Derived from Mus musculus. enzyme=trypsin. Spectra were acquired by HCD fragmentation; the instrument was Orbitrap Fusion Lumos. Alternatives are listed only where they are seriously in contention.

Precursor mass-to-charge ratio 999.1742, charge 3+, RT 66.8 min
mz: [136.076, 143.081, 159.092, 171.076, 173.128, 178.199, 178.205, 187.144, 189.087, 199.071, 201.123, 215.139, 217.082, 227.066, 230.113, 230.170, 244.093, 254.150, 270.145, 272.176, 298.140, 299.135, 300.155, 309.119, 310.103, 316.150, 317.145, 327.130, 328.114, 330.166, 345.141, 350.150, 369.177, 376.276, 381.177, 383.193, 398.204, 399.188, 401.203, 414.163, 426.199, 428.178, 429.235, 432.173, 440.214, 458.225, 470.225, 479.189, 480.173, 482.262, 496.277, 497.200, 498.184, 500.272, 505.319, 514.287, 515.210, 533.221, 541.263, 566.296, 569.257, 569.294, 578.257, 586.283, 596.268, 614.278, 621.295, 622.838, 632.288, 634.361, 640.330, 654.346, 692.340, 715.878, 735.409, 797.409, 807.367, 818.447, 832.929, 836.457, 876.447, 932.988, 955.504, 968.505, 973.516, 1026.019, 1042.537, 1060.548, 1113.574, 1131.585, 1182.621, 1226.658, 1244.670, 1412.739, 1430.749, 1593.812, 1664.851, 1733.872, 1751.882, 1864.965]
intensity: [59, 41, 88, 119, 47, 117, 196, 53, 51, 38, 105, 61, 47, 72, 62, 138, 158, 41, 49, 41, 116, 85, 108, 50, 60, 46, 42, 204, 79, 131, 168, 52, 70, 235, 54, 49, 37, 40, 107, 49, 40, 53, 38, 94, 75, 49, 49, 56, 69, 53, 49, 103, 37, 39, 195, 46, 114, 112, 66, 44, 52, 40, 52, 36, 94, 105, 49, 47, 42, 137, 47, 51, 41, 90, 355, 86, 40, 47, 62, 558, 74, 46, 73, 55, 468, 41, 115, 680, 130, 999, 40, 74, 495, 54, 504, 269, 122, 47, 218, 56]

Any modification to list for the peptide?
Yes, it is modified: a TMT 6/10/11-plex tag on K25.

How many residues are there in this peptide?
25 amino acid residues.

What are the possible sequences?
STQDTVVTLDALSAYWIASHTTEEK[+229.1629] (prob. 0.99)

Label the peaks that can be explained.
imm. Y (136.076), imm. W (159.092), b2-H2O (171.076), int(TV-CO) (173.128), int(TL-CO) (187.144), b2 (189.087), int(DT-H2O) (199.071), int(TV) (201.123), int(TL) (215.139), int(DT) (217.082), int(TQ) (230.113), whole tag (230.170), int(QD) (244.093), int(DTV-H2O) (298.140), b3-H2O (299.135), int(LDA) (300.155), int(DTV) (316.150), b3 (317.145), int(TQD-H2O) (327.130), int(TLD) (330.166), int(TQD) (345.141), int(YW) (350.150), y1 (376.276), int(TLDA) (401.203), b4-H2O (414.163), int(VTLD) (429.235), b4 (432.173), y2 (505.319), b5-H2O (515.210), b5 (533.221), y8++ (566.296), b6-H2O (614.278), y9++ (622.838), b6 (632.288), y3 (634.361), y10++ (715.878), y4 (735.409), y11++ (797.409), y5-H2O (818.447), y12++ (832.929), y5 (836.457), y13++ (876.447), y14++ (932.988), y6-H2O (955.504), y15++ (968.505), y6 (973.516), y16++ (1026.019), y7-H2O (1042.537), y7 (1060.548), y8-H2O (1113.574), y8 (1131.585), y19++ (1182.621), y9-H2O (1226.658), y9 (1244.670), y10-H2O (1412.739), y10 (1430.749), y11 (1593.812), y12 (1664.851)

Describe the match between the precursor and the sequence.
The computed m/z is 999.1748; the error is therefore -0.6 ppm.